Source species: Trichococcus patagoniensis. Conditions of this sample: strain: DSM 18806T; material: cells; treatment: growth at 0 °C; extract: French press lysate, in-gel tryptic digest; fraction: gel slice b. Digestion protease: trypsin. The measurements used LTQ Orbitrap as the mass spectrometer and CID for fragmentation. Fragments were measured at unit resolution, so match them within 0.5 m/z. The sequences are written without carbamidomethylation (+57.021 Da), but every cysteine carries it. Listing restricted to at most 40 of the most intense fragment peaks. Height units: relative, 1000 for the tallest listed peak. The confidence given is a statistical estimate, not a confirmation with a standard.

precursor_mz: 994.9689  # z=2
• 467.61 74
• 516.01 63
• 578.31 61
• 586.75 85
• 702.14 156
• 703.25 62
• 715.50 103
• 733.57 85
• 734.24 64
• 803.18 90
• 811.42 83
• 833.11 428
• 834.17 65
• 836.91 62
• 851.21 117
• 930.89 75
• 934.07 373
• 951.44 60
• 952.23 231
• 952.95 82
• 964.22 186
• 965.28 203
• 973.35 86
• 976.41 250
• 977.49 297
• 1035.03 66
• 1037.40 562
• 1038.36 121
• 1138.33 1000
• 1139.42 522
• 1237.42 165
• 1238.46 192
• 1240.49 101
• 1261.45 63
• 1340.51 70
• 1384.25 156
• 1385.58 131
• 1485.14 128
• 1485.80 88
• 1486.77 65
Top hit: EGMSVTFVTPNEMDYLR
Match confidence: 0.90
Modified residues: none
Chemical formula: C86H133N21O29S2
Monoisotopic mass: 1987.9019 Da
Intensity explained: 40%
Bond coverage: 3 of 16
Protein match: DEAD-box ATP-dependent RNA helicase CshA (cshA, A0A2T5IF61)
Location: 336-352
Organism: Trichococcus patagoniensis
Precursor neutral mass: 1987.923 Da
Stretches of unproven order: E1-F7, P10-R17
Interpreted peaks: 734.24 (b7-H2O), 851.21 (b8), 952.23 (b9), 1037.40 (y8), 1038.36 (y8 M+1), 1138.33 (y9), 1139.42 (y9 M+1), 1237.42 (y10)